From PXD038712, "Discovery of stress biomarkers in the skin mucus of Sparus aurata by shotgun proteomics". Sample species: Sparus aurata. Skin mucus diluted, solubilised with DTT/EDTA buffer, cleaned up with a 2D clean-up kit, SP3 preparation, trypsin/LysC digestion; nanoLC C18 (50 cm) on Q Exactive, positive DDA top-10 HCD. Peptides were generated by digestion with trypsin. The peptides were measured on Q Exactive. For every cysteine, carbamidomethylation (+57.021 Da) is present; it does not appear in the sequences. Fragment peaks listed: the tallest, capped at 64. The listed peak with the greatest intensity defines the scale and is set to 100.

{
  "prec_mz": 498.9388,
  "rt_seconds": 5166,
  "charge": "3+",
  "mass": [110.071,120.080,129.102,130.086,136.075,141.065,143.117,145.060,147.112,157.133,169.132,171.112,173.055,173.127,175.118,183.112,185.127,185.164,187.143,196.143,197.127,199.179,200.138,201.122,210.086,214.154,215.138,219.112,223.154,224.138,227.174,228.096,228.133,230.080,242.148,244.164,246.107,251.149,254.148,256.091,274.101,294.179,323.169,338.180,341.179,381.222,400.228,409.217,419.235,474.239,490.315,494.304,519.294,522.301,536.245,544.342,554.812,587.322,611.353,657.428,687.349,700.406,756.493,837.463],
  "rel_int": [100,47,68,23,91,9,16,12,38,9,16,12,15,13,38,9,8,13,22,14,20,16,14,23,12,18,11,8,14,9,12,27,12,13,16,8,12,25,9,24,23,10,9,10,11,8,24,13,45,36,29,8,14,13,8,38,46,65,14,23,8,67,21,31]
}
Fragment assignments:
110.071	immonium H
700.406	y6
587.322	y5
554.812	y10^2
419.235	y7^2
175.118	y1
474.239	y4
837.463	y7
256.091	b3-H2O
274.101	b3
173.055	b2
519.294	y9^2
611.353	y11^2
409.217	internal-ASLH
145.060	a2
246.107	a3
338.180	internal-SLH
Best match: DGTLASLHLINANR, 99%
Modifications: none
Theoretical neutral mass: 1493.7950 Da
Source protein: Alpha-mannosidase 2C1 (man2c1, A0A671UQ33)
Organism: Sparus aurata
Residues whose order the peaks leave open: D1-G2, S6-L7, N11-N13